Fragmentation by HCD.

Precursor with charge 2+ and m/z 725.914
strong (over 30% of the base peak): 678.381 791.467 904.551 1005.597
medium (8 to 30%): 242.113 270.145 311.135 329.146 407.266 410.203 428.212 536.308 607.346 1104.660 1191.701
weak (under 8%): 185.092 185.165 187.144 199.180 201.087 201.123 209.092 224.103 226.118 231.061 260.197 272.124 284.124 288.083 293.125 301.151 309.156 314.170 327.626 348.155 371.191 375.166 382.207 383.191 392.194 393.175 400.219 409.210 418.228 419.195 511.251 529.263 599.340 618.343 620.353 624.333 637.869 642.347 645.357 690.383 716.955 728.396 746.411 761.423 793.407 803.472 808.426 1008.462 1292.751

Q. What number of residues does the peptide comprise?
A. Residue count: 14.

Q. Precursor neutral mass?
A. 1449.813 Da; that is (m/z − 1.00728) times 2.

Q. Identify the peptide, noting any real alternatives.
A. GTTSVTLLAAEFLK
Match confidence: firm, 99%

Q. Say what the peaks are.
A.
- 260.197: y2 +LK
- 407.266: y3 +F
- 536.308: y4 +E
- 607.346: y5 +A
- 678.381: y6 +A
- 791.467: y7 +L
- 904.551: y8 +L
- 1005.597: y9 +T
- 1104.660: y10 +V
- 1191.701: y11 +S
- 1292.751: y12 +T
- 637.869: y12-H2O++
- 242.113: b3-H2O
- 329.146: b4-H2O
- 428.212: b5-H2O
- 529.263: b6-H2O
- 642.347: b7-H2O
- 201.087: int AE
- 201.123: int VT
- 272.124: int AAE
- 348.155: int AEF
- 419.195: int AAEF

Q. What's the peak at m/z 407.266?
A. Peak at m/z 407.266, assigned y3: the last 3 residues (FLK), charge 1+.

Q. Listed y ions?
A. y2, y3, y4, y5, y6, y7, y8, y9, y10, y11 and y12.

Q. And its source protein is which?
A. T-complex protein 1 subunit eta (CCT7, Q99832), residues 93 to 106.